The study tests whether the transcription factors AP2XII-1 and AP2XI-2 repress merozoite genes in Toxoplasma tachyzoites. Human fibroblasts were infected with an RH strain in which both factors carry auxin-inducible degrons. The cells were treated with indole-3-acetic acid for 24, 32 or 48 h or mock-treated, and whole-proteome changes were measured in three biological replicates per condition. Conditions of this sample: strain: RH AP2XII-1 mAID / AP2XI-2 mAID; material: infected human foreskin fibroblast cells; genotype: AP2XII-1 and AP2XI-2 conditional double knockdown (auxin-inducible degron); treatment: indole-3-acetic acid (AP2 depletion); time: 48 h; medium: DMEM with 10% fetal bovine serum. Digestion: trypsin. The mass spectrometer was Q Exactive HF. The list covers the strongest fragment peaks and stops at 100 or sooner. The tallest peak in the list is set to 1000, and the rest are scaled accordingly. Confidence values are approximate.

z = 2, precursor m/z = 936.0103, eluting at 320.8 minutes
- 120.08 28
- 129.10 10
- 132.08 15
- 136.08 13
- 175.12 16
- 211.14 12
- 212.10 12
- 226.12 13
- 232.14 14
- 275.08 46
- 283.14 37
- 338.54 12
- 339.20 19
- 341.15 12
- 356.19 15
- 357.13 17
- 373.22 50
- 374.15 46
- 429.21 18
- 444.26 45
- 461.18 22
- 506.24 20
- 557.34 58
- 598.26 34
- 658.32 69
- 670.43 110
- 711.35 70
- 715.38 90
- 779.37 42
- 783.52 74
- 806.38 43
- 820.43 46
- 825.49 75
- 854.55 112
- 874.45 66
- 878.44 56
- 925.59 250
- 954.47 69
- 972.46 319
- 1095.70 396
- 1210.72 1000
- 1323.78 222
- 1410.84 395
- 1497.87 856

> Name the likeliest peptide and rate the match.
1. NC[Carbamidomethyl]VSSIDGLAALILAPTR, very strong

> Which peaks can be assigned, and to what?
1210.72	y(12)
1497.87	y(15)
1095.70	y(11)
1410.84	y(14)
925.59	y(9)
854.55	y(8)
670.43	y(6)
783.52	y(7)
557.34	y(5)
373.22	y(3)
275.08	b(2)
374.15	b(3)
444.26	y(4)
461.18	b(4)
357.13	b(3)-17
175.12	y(1)
356.19	y(3)-17

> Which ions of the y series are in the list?
y1, y3, y4, y5, y6, y7, y8, y9, y11, y12, y14 and y15.

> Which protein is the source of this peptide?
ATP-dependent RNA helicase (BN1205_103720, B9QJM1, Toxoplasma gondii), residues 202 to 219.

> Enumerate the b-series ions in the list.
b2, b3 and b4.

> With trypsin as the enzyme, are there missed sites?
Missed sites: 0.